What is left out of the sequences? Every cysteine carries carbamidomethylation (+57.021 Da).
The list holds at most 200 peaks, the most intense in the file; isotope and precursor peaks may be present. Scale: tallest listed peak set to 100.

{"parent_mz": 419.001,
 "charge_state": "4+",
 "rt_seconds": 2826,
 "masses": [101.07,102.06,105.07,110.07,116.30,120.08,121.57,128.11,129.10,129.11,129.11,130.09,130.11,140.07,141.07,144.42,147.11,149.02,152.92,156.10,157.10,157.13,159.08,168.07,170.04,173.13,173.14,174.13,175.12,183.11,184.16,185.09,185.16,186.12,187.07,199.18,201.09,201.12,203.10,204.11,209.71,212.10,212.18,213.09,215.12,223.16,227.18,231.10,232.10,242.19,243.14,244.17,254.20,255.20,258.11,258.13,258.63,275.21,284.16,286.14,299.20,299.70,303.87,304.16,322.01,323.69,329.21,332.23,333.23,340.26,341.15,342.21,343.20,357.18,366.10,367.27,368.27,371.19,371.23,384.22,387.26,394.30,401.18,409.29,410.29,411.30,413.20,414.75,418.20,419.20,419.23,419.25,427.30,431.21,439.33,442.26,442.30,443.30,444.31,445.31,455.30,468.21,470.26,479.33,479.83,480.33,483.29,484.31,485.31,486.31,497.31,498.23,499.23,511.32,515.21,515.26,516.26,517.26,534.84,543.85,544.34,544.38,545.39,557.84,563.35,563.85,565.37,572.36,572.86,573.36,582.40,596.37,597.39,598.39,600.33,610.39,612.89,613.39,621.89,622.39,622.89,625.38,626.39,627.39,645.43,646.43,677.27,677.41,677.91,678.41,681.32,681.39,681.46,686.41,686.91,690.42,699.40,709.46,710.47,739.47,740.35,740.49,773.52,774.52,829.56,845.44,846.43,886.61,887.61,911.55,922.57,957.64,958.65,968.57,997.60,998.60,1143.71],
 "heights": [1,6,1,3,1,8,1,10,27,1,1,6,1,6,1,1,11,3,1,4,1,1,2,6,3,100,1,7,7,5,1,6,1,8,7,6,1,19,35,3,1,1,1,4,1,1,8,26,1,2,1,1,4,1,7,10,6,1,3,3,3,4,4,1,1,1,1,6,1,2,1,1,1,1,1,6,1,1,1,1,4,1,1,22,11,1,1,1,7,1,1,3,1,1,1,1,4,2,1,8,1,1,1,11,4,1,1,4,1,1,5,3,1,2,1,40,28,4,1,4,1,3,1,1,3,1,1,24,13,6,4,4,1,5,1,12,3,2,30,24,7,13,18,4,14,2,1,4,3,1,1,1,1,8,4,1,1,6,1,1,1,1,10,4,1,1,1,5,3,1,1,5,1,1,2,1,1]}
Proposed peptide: SITEVGEALKTVLGKK
Estimated confidence: confident
Matched intensity: 58%; Bond coverage: 14 of 15; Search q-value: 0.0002; Protein match: Dystrophin (DMD, P11532); Residues: 1630-1645; Species: Homo sapiens; Order taken from the database: S1-I2
Peak labels: 102.06: immonium E, 129.10: y1-H2O, 130.09: y1-NH3, 147.11: y1, 157.10: int(VG), 159.08: int(GE-CO), 173.13: a2, 174.13: a2 isotope, 183.11: b2-H2O, 186.12: int(GK), 187.07: int(GE), 201.09: int(EA), 201.12: b2, 203.10: int(TE-CO), 204.11: int(TE-CO) isotope, 213.09: int(TE-H2O), 223.16: y4^2, 231.10: int(TE), 232.10: int(TE) isotope, 242.19: int(LK), 258.11: int(GEA), 275.21: y2, 284.16: b3-H2O, 286.14: int(EVG), 332.23: y3, 333.23: y3 isotope, 357.18: int(VGEA), 371.19: int(GEAL), 371.23: int(TVLG), 387.26: y7^2, 413.20: b4-H2O, 427.30: y4-H2O, 431.21: b4, 442.26: int(EALK), 445.31: y4, 479.33: y9^2, 479.83: y9^2 isotope, 480.33: y9^2 2nd isotope, 534.84: y10-H2O^2, 543.85: y10^2, 544.34: y10^2 isotope, 544.38: y5, 545.39: y5 isotope, 563.35: y11-H2O^2, 563.85: y11-H2O^2 isotope, 572.36: y11^2, 572.86: y11^2 isotope, 573.36: y11^2 2nd isotope, 612.89: y12-H2O^2, 613.39: y12-H2O^2 isotope, 621.89: y12^2, 622.39: y12^2 isotope, 622.89: y12^2 2nd isotope, 645.43: y6, 646.43: y6 isotope, 677.41: y13-H2O^2, 677.91: y13-H2O^2 isotope, 678.41: y13-H2O^2 2nd isotope, 686.41: y13^2, 686.91: y13^2 isotope, 773.52: y7, 774.52: y7 isotope, 886.61: y8, 887.61: y8 isotope, 957.64: y9, 958.65: y9 isotope, 1143.71: y11

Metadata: Species: Homo sapiens. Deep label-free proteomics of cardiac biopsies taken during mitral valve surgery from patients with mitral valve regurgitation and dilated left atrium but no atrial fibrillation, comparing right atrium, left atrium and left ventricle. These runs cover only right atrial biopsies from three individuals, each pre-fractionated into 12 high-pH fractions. Sample details: material: right atrium biopsy; clinical group: mitral valve regurgitation; fraction: 6. Digestion protease: trypsin. The instrument in this experiment was Q Exactive; ions were fragmented by HCD.